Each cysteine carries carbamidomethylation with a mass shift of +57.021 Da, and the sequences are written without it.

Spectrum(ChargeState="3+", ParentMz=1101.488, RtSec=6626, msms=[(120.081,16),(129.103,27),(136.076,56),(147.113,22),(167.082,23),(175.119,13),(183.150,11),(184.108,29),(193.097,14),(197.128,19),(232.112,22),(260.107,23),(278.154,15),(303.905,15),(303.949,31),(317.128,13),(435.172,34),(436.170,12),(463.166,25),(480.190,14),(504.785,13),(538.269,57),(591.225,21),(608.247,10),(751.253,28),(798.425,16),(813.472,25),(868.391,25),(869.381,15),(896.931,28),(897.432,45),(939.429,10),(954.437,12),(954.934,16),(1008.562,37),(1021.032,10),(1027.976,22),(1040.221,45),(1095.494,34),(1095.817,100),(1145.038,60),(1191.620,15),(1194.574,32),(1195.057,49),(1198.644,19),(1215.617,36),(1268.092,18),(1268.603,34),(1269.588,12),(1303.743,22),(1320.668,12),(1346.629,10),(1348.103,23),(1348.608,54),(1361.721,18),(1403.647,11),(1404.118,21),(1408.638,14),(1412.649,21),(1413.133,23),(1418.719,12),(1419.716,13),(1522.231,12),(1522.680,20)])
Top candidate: QMGYQCFVSFFDLRDPSQIDSNEPYMK
How sure: very strong
Modifications: only the fixed ones; Source protein: Eukaryotic translation initiation factor 3 subunit I (Eif3i, Q9QZD9); Protein positions: 115-141; Organism: Mus musculus; Neutral mass: 3301.442 Da
Peak assignments: y1 at 147.113; y2 at 278.154; y4 at 538.269; y7 at 868.391; y12 at 1408.638; y15++ at 896.931; y16++ at 954.437; y17++ at 1027.976; y19++ at 1145.038; y20++ at 1194.574; y21++ at 1268.092; y22++ at 1348.103; b2 at 260.107; b3 at 317.128; b4 at 480.190; b5 at 608.247; y1-H2O at 129.103; y23-NH3++ at 1403.647; b4-NH3 at 463.166; b5-NH3 at 591.225; b6-NH3 at 751.253; a2 at 232.112; prec-H2O+++ at 1095.494; prec-NH3+++ at 1095.817; imm. F at 120.081; imm. Y at 136.076; y15++ 13C at 897.432; y16++ 13C at 954.934; y21++ 13C at 1268.603; y22++ 13C at 1348.608

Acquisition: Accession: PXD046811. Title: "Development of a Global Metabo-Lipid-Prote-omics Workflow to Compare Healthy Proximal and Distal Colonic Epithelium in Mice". Species: Mus musculus. Conditions of this sample: genotype: wild type; health: healthy. Enzyme: trypsin. Precursors were fragmented using HCD; instrument: Q Exactive HF-X.